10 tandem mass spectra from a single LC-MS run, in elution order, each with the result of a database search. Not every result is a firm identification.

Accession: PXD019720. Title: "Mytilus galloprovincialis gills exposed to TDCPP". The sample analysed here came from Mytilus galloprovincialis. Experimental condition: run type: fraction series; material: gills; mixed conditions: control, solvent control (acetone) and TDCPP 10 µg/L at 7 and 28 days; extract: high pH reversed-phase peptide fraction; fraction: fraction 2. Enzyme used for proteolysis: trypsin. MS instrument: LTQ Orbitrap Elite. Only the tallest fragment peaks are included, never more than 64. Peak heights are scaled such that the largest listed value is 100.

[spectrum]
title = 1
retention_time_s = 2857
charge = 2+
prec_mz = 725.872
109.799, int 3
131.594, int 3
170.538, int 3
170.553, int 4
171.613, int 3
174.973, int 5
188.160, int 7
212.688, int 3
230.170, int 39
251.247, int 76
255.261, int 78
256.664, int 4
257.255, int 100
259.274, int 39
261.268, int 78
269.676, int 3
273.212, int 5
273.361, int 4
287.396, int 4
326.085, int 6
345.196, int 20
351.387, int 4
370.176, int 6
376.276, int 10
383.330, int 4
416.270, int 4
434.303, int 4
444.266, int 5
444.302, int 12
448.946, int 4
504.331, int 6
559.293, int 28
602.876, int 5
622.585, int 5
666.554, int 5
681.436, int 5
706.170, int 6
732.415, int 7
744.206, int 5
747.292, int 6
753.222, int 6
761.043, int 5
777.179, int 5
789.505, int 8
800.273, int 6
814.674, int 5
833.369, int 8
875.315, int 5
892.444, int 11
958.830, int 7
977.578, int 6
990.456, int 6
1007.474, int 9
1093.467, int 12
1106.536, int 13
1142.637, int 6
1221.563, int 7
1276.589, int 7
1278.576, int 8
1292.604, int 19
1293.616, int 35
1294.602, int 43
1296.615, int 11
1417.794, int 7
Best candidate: (tmt)-DVDC(cam)GGNQK(tmt), fairly confident
Calculated monoisotopic mass: 1449.7288 Da; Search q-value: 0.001
Matched peaks: 230.17 = intact tag, 345.20 = b1, 376.28 = y1, 416.27 = a2, 444.27 = b2, 504.33 = y2, 559.29 = b3, 732.42 = y5, 833.37 = b6, 892.44 = y6, 990.46 = y7-NH3, 1007.47 = y7, 1106.54 = y8

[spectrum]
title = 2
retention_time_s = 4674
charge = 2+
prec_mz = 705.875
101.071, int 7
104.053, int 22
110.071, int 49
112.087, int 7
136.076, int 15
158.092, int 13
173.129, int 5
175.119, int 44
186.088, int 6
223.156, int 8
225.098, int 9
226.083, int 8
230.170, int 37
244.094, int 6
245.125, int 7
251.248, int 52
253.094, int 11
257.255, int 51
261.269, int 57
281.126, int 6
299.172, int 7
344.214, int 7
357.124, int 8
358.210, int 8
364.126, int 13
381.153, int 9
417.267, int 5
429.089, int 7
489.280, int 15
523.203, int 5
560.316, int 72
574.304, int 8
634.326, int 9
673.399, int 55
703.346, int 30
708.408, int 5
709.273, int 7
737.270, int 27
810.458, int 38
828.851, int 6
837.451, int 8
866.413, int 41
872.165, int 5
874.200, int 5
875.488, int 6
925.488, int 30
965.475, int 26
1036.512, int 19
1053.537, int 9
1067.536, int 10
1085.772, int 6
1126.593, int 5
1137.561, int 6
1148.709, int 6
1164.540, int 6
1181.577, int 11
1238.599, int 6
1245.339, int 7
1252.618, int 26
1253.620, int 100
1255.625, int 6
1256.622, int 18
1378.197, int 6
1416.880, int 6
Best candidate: (tmt)-NTEEYVATVR, confident
Calculated monoisotopic mass: 1409.7353 Da; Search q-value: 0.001
Matched peaks: 112.09 = immonium R-NH3, 136.08 = immonium Y, 158.09 = y1-NH3, 175.12 = y1, 230.17 = intact tag, 344.21 = b1, 358.21 = y3-NH3, 417.27 = a2, 523.20 = internal TEEY, 574.30 = b3, 703.35 = b4, 708.41 = y6, 837.45 = y7, 866.41 = b5, 965.48 = b6, 1036.51 = b7, 1067.54 = y9, 1137.56 = b8

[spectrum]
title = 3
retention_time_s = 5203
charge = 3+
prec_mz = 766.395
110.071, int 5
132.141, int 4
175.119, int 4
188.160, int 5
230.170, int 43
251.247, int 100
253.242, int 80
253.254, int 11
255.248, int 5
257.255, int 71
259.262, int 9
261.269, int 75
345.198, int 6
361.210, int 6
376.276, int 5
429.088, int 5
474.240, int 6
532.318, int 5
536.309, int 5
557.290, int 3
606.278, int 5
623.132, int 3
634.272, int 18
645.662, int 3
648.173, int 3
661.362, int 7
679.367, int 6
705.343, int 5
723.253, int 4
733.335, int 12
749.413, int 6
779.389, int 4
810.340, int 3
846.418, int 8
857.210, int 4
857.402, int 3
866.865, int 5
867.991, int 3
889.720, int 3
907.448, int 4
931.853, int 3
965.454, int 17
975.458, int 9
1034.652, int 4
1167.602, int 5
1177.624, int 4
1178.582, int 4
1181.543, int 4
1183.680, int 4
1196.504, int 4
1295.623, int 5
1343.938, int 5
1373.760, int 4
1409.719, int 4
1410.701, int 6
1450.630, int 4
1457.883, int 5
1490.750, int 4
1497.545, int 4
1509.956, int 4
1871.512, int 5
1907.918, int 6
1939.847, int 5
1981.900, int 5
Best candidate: (tmt)-DEC(cam)VIEK(tmt)GEENC(cam)K(tmt), fairly confident
Calculated monoisotopic mass: 2296.1648 Da; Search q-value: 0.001
Matched peaks: 230.17 = intact tag, 345.20 = b1, 376.28 = y1, 474.24 = b2, 536.31 = y2, 606.28 = a3, 634.27 = b3, 705.34 = a4, 733.34 = b4, 779.39 = y4, 846.42 = b5, 965.45 = y6, 975.46 = b6

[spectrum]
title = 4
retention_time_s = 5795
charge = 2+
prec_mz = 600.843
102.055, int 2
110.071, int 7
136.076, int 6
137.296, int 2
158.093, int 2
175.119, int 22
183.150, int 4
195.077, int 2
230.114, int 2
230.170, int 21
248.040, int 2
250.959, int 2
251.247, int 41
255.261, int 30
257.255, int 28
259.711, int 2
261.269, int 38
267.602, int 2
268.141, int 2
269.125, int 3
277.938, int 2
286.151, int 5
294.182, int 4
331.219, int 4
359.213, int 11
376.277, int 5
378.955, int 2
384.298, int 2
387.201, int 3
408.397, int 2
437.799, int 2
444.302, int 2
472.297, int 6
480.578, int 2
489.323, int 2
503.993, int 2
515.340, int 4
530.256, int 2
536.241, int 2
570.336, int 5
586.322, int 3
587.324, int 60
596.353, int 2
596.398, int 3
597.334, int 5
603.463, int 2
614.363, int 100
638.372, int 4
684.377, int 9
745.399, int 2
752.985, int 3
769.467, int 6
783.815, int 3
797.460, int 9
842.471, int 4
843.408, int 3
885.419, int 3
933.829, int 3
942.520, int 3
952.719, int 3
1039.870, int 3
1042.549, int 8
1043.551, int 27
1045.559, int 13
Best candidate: (tmt)-ELDPLTQR, confident
Calculated monoisotopic mass: 1199.6713 Da; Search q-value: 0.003
Matched peaks: 102.06 = immonium E, 158.09 = y1-NH3, 175.12 = y1, 230.11 = internal TQ, 230.17 = intact tag, 286.15 = y2-NH3, 331.22 = a1, 359.21 = b1, 387.20 = y3-NH3, 444.30 = a2, 472.30 = b2, 587.32 = b3, 596.35 = y5-H2O, 597.33 = y5-NH3, 614.36 = y5, 684.38 = b4, 769.47 = a5, 797.46 = b5, 842.47 = y7

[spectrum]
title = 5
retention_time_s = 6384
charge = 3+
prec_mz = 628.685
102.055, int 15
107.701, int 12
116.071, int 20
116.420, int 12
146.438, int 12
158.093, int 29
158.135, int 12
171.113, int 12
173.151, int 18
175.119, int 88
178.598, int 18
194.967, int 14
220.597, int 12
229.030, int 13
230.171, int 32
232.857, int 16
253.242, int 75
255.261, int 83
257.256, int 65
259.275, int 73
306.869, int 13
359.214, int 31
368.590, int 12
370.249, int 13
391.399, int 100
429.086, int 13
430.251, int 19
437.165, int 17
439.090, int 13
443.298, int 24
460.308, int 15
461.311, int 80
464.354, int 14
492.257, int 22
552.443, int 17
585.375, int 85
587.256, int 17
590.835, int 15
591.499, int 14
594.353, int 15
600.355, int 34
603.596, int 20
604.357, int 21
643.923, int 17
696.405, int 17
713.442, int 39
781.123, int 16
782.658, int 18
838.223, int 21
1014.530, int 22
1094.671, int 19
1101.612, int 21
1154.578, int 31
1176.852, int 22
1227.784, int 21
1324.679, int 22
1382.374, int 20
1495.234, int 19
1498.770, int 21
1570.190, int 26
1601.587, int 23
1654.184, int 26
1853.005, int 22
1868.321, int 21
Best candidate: (tmt)-EALGLEGDREPTVLR, confident
Calculated monoisotopic mass: 1883.0315 Da; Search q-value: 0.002
Matched peaks: 102.06 = immonium E, 158.09 = y1-NH3, 175.12 = y1, 230.17 = intact tag, 359.21 = b1, 370.25 = y3-NH3, 430.25 = b2, 585.38 = y5, 600.36 = b4, 696.41 = y6-H2O, 713.44 = b5, 1014.53 = b8, 1154.58 = y10-NH3, 1324.68 = y12-NH3

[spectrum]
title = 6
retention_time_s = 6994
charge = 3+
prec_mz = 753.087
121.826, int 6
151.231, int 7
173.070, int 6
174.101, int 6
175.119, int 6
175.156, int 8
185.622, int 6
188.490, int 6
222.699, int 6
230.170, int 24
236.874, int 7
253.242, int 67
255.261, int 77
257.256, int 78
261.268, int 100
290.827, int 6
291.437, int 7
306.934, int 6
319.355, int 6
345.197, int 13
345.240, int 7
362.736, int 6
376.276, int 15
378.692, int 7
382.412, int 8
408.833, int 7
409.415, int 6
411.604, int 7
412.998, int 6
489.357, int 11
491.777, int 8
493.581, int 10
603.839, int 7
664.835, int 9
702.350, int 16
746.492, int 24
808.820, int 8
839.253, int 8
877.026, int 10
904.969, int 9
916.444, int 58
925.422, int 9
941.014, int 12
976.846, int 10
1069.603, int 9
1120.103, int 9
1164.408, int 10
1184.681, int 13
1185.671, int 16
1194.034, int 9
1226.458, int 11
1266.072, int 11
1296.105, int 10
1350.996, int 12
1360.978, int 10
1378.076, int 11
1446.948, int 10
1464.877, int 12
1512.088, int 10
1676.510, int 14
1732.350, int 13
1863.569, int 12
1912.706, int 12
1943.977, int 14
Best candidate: (tmt)-DVEEVDVRQPDGSIIK(tmt), fairly confident
Calculated monoisotopic mass: 2256.2367 Da; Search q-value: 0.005
Matched peaks: 230.17 = intact tag, 345.20 = b1, 345.24 = y4^2, 376.28 = y1, 489.36 = y2, 702.35 = b4, 746.49 = y5, 916.44 = b6, 1069.60 = y8-NH3

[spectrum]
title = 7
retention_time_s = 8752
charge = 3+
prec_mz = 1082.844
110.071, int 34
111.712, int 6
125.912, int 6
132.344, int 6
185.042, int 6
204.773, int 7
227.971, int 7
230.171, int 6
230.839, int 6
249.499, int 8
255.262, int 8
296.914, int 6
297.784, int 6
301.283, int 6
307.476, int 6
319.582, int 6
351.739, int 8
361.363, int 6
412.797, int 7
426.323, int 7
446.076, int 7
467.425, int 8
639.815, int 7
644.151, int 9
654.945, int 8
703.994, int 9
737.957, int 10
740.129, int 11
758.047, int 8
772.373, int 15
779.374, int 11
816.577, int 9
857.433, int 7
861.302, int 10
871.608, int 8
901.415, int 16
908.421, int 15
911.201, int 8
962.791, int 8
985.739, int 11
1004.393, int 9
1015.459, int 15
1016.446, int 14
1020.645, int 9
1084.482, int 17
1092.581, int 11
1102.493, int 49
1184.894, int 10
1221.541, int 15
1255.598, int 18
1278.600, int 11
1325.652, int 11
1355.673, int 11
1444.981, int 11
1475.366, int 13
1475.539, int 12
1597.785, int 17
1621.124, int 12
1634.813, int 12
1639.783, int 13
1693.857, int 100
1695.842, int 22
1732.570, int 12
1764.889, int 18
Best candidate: (tmt)-YYTDENSHNEAPLEVFTVEQGQQYR, fairly confident
Calculated monoisotopic mass: 3245.5104 Da; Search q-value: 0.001
Matched peaks: 110.07 = immonium H, 230.17 = intact tag, 772.37 = b4, 779.37 = y6, 901.42 = b5, 908.42 = y7, 1015.46 = b6, 1084.48 = b7-H2O, 1102.49 = b7, 1221.54 = b8-H2O, 1255.60 = y10, 1693.86 = y14, 1764.89 = y15

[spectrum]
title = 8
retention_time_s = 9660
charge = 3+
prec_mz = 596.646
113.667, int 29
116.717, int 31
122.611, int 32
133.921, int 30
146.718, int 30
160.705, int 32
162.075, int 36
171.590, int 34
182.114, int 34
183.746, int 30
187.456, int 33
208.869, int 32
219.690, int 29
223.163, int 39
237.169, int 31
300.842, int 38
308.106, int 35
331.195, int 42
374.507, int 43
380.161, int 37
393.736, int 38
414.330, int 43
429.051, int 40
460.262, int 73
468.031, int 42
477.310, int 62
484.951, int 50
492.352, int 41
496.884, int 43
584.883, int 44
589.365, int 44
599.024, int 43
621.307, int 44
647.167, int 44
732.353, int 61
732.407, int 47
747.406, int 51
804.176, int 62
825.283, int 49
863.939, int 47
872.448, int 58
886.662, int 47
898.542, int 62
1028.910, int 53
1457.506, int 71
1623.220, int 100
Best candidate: (tmt)-ETPSLDALLEADER, tentative
Matched peaks: 460.26 = b2, 732.35 = y6, 872.45 = b6

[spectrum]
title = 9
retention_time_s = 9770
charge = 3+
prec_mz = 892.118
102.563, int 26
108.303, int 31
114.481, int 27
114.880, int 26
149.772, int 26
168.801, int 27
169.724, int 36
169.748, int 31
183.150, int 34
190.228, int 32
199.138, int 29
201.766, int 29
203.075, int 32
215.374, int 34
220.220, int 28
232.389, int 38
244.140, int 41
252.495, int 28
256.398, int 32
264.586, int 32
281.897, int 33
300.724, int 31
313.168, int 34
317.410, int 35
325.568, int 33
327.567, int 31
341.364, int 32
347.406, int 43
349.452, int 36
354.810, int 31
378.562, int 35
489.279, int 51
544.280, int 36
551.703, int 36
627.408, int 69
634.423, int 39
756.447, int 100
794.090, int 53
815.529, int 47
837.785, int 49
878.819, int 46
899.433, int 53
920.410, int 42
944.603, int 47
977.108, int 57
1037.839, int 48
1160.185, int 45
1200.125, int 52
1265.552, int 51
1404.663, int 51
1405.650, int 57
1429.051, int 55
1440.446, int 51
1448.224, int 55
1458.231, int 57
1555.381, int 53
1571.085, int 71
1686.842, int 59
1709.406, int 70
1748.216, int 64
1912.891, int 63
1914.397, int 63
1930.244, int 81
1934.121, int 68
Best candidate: (tmt)-VANLEALSENPDVSDSLSDVQSR, tentative
Matched peaks: 244.14 = y2-H2O, 489.28 = y4, 627.41 = b4, 756.45 = b5, 1404.66 = y13

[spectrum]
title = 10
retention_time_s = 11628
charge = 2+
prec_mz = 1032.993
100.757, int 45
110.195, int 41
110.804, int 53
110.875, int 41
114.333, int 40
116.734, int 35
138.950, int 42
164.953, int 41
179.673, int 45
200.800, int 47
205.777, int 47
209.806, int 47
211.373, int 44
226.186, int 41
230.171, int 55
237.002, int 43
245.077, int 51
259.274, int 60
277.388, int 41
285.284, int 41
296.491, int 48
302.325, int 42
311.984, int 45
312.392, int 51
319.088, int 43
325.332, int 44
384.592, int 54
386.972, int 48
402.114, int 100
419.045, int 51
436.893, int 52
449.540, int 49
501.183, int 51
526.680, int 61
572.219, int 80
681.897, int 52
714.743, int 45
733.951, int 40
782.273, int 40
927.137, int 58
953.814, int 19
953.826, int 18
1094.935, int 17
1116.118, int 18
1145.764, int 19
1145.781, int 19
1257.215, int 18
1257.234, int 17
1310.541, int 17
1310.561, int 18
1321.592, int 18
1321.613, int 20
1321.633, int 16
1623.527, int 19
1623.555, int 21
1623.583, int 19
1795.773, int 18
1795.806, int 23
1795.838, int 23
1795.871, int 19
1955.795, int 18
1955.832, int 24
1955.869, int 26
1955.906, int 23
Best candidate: (ac)-DEDVAALVIDNGSGMC(cam)K(tmt), tentative; else (ac)-DEDVAAIVIDNGSGMC(cam)K(tmt), doubtful
Leucine and isoleucine cannot be told apart here.
Matched peaks, taking the likeliest candidate: 230.17 = intact tag, 402.11 = b3, 501.18 = b4, 572.22 = b5